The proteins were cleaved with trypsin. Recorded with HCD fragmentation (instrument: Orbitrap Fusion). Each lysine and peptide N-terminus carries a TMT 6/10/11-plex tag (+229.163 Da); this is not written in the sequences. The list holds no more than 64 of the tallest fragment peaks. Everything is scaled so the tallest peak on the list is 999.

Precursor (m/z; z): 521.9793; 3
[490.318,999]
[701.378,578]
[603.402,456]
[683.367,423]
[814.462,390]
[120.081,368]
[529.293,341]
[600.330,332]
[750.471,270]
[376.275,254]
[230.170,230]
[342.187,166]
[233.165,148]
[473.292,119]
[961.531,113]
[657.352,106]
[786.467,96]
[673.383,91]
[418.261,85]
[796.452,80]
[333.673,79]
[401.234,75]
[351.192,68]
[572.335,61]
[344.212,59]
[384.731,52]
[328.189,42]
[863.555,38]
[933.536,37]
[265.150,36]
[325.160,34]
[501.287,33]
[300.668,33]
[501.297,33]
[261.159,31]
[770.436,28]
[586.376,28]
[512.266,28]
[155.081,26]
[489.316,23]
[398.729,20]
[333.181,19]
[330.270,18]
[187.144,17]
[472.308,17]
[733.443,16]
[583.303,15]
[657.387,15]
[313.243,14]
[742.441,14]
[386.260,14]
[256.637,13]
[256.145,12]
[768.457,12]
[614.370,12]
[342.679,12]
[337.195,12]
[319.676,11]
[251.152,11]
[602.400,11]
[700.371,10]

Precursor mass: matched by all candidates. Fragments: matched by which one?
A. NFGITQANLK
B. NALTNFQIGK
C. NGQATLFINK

C.

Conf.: near certain, 99%
Peaks accounted for: 490.318: y2 | 701.378: b5 | 603.402: y3 | 683.367: b5-H2O | 814.462: b6 | 120.081: imm. F | 529.293: b3 | 600.330: b4 | 750.471: y4 | 376.275: y1 | 230.170: cleaved tag | 233.165: internal LF-CO | 473.292: y2-NH3 | 961.531: b7 | 786.467: a6 | 673.383: a5 | 796.452: b6-H2O | 401.234: b2 | 572.335: a4 | 344.212: b1 | 863.555: y5 | 933.536: a7 | 501.297: a3 | 261.159: internal LF | 586.376: y3-NH3 | 512.266: b3-NH3 | 472.308: y2-H2O | 733.443: y4-NH3 | 583.303: b4-NH3